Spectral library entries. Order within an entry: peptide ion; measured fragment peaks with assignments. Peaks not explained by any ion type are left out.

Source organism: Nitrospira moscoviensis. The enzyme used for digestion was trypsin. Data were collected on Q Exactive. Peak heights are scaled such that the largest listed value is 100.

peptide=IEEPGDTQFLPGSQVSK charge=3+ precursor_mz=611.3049
(129.10,20) "y1-H2O"
(130.09,12) "y1-NH3"
(147.11,21) "y1"
(215.14,21) "a2"
(234.14,7) "y2"
(243.13,25) "b2"
(270.11,22) "int PGD"
(351.69,34) "y7 2+"
(370.17,33) "int PGSQ"
(372.18,10) "b3"
(469.24,22) "int PGSQV"
(499.21,17) "int PGDTQ"
(605.32,16) "y6"
(641.28,7) "b6"
(646.28,8) "int PGDTQF"
(684.37,9) "y7-H2O"
(702.37,100) "y7"
(815.46,7) "y8"
(870.38,19) "b8"
(1017.45,10) "b9"
Est. probability: 99%

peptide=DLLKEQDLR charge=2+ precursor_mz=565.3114
(84.04,4) "E-H2O immonium"
(84.08,20) "K-NH3 immonium"
(86.10,76) "L/I immonium"
(88.04,3) "a1"
(112.09,15) "R-NH3 immonium"
(157.11,3) "y1-H2O"
(158.09,13) "y1-NH3"
(175.12,85) "y1"
(201.12,63) "a2"
(229.12,45) "b2"
(242.18,11) "int LK"
(271.18,4) "y2-NH3"
(288.20,100) "y2"
(342.20,5) "b3"
(364.20,5) "b6 2+"
(386.20,7) "y3-NH3"
(394.71,15) "y6 2+"
(403.23,3) "y3"
(451.26,6) "y7 2+"
(501.23,6) "int KEQD"
(531.29,13) "y4"
(642.32,4) "y5-H2O"
(660.33,41) "y5"
(788.42,37) "y6"
(901.51,17) "y7"
Est. probability: 99%